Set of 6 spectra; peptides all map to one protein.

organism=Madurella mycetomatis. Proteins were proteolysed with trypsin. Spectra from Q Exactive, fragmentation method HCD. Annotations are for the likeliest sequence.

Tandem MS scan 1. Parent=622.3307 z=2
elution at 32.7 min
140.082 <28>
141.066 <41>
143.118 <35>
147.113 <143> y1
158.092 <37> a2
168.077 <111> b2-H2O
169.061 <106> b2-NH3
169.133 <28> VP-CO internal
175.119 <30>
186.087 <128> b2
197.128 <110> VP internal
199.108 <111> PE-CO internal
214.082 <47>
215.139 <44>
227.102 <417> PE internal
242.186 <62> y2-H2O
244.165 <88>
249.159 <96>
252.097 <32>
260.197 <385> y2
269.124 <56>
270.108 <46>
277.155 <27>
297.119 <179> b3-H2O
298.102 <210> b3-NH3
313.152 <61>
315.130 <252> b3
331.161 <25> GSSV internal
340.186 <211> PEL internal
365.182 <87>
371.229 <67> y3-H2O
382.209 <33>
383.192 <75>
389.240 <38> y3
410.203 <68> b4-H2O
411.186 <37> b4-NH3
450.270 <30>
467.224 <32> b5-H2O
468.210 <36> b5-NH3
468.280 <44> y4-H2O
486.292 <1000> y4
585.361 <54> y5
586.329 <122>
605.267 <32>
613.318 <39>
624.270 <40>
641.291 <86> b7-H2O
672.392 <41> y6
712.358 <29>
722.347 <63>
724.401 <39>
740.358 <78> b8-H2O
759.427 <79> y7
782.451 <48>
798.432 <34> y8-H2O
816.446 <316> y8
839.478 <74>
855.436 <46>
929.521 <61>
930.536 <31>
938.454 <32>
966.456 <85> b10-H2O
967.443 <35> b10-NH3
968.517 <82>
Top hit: QGEIGSSVPELK (prob. 99%)

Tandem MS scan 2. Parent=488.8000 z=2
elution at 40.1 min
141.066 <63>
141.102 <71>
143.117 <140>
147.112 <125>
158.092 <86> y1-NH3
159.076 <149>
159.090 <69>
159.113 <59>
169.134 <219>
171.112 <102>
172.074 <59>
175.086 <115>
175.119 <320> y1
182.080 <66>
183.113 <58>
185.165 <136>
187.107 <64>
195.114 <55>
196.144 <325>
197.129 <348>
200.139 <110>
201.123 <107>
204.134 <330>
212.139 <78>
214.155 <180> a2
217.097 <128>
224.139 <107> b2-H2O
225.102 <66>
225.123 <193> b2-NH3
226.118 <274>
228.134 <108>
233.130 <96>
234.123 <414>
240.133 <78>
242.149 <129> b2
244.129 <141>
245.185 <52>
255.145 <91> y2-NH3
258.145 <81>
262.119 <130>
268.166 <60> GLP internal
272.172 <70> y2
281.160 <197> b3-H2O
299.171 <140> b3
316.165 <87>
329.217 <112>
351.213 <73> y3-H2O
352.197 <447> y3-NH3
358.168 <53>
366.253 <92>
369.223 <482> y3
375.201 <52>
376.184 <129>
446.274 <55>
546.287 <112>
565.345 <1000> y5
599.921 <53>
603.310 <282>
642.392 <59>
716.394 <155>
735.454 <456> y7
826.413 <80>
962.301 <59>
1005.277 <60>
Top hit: QLGLPVPPR (prob. 99%)

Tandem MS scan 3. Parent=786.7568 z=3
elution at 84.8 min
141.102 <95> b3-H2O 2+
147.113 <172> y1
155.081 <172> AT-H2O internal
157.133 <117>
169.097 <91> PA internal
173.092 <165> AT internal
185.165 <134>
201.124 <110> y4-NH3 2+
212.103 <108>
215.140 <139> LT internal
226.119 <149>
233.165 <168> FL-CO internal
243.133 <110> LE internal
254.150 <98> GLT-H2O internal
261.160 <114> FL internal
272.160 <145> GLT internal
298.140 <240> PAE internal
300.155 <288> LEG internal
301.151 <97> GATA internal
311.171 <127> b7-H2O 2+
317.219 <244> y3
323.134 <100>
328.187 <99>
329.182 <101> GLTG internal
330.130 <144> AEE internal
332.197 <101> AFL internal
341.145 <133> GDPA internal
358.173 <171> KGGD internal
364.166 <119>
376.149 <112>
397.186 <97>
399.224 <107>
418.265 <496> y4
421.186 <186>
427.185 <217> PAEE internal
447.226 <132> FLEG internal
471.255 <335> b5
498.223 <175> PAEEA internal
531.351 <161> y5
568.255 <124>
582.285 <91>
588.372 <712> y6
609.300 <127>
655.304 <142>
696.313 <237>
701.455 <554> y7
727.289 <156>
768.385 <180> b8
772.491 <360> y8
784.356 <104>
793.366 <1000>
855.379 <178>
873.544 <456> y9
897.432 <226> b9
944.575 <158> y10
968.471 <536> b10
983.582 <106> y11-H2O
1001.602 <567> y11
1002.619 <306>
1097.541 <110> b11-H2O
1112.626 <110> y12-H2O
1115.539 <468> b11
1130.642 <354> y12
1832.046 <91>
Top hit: IKGGDPAEEAFLEGATALGLTGLK (prob. 99%)
Further peaks fit a co-eluting peptide: VLDALFPSVQGGTVAIPGAFGC(+57.02)GK [z=3] - 328.19 -> b3, 364.17 -> y3, 399.22 -> b4, 421.19 -> y4, 568.26 -> y5, 696.31 -> y7, 793.37 -> y8

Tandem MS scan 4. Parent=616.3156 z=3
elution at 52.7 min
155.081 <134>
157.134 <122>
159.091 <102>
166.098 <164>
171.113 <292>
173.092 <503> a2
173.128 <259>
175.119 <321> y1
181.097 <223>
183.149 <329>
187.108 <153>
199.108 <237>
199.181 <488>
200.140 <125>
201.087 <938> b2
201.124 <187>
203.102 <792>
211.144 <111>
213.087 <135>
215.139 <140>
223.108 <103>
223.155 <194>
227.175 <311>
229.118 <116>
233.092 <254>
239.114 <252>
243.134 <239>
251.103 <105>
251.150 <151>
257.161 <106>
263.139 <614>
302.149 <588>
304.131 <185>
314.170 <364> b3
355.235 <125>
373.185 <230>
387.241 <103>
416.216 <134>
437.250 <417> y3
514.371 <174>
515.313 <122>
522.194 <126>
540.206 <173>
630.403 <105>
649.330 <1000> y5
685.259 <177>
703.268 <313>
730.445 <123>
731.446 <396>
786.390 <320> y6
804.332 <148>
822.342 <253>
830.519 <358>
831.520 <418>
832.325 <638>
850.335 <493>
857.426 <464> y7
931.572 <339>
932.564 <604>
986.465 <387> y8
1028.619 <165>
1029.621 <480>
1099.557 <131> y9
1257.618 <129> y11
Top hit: AELIYSALEAHPDVYR (prob. 99%)

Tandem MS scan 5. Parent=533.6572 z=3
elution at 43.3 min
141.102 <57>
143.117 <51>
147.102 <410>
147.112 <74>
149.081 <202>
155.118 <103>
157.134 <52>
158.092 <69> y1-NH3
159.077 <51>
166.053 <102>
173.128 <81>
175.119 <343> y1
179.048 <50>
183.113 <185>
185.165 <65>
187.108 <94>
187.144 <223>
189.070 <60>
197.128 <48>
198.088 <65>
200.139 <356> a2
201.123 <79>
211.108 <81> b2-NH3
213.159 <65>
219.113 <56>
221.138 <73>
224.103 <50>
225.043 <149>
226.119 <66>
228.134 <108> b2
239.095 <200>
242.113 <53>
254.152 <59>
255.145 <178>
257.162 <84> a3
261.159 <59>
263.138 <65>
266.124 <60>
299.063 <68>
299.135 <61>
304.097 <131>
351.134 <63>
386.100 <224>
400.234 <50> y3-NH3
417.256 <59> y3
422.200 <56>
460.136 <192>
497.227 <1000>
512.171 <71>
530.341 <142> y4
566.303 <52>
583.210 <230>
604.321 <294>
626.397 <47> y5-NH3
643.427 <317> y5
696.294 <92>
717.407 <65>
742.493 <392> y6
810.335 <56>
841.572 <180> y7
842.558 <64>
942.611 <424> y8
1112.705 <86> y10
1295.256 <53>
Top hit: NLGTTGITVVIINKR (prob. 99%)
Further peaks fit a co-eluting peptide: DGHSDAINALAFNPR [z=3] - 512.17 -> b5, 583.21 -> b6, 604.32 -> y5, 696.29 -> b7, 717.41 -> y6, 810.34 -> b8

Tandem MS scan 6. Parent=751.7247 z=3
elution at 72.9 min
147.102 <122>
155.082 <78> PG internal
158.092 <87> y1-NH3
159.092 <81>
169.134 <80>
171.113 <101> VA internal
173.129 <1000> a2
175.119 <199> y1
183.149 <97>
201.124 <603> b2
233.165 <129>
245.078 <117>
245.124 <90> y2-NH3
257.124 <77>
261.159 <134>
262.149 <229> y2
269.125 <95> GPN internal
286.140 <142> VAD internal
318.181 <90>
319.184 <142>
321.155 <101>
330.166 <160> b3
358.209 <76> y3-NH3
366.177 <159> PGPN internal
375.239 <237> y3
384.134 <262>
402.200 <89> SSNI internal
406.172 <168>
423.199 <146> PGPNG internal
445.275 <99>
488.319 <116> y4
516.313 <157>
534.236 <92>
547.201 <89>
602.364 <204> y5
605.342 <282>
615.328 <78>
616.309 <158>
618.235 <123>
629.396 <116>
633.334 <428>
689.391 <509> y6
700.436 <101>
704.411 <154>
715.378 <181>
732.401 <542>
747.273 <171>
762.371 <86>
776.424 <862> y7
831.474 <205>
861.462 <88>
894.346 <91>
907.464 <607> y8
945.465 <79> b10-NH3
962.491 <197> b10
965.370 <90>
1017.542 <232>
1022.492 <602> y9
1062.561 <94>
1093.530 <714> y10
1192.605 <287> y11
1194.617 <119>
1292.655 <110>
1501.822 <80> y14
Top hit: SLEPGPNGPIVVADMSSNILSR (prob. 99%)

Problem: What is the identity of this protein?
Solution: phosphoserine transaminase (MMYC01_208577, A0A175W2P4).

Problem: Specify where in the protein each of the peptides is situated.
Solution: QGEIGSSVPELK (99-110), SLEPGPNGPIVVADMSSNILSR (194-215), NLGTTGITVVIINKR (232-246), QLGLPVPPR (262-270), AELIYSALEAHPDVYR (320-335), IKGGDPAEEAFLEGATALGLTGLK (352-375).

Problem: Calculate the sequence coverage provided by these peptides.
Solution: Coverage by residue: 98 of 413 (24%).